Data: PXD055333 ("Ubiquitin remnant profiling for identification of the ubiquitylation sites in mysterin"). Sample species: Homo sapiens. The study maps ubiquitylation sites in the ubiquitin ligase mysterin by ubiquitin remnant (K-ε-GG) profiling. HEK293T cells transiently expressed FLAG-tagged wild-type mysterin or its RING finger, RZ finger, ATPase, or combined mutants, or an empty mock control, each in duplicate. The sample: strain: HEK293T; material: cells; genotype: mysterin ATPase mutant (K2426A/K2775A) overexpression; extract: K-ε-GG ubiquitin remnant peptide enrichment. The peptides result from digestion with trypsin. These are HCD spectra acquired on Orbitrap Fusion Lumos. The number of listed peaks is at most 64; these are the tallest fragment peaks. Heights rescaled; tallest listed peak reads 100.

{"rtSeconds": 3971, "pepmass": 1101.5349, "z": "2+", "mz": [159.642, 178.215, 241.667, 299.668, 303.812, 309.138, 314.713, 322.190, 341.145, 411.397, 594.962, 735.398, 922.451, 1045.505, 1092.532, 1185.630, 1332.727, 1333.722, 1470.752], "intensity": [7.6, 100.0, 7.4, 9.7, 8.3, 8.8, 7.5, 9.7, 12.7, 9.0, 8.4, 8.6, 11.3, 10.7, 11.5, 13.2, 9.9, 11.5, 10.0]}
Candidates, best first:
1. (ac)-ASSAASSEHFEK(gg)LHEIFR, 90%
Modifications: acetylation on the N-terminus and a diglycine remnant of ubiquitin on K12
Formula: C96H144N28O32
Cleavages seen: 5 of 17
Protein: Vesicle transport through interaction with t-SNAREs homolog 1B (VTI1B, Q9UEU0)
Location: 2-19
Protein's organism: Homo sapiens
Fragment ions: y2 (322.190), y8 (1185.630), y9 (1332.727), y10 2+ (735.398), y14 2+ (922.451), b4-H2O (341.145), precursor-H2O 2+ (1092.532), y9 isotope (1333.722)